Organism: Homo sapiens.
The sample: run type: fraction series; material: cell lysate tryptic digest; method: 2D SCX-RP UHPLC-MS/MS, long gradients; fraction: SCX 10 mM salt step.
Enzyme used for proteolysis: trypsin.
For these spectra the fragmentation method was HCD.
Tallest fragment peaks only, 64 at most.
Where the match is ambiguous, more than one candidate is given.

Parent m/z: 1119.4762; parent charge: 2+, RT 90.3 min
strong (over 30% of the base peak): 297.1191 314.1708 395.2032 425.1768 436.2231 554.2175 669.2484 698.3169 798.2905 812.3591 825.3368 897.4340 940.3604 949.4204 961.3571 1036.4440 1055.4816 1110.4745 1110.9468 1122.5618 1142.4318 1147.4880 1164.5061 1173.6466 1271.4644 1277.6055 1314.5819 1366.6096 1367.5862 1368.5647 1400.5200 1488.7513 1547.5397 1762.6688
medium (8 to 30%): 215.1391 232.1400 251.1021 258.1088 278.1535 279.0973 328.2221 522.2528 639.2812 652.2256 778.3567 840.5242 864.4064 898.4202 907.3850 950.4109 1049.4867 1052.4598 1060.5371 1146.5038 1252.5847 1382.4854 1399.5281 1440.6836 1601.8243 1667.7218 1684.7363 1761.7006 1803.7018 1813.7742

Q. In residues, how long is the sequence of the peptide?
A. The peptide has 19 residues.

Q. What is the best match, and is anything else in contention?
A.
#1 (pyro)-QNAQEDEYIQSHNFDSAMK: 99%

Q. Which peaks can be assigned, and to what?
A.
y9+ 1036.4440
b7+ 798.2905
y11+ 1277.6055
y10+ 1164.5061
y4+ 436.2231
b5+ 554.2175
b4+ 425.1768
b6+ 669.2484
prec-NH3++ 1110.9468
y7+ 812.3591
b8+ 961.3571
y8+ 949.4204
y10-NH3+ 1147.4880
b3+ 297.1191
prec-H2O++ 1110.4745
y6+ 698.3169
y12+ 1440.6836
y14+ 1684.7363
y2+ 278.1535
QE internal 258.1088
y14-NH3+ 1667.7218
y10-H2O+ 1146.5038
y15+ 1813.7742
y15++ 907.3850
b6-NH3+ 652.2256

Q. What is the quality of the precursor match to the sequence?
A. Theoretical m/z 1119.4738; mass error +2.1 ppm.

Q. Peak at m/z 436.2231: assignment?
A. m/z 436.2231 = y4+; the last 4 residues (SAMK), charge 1+.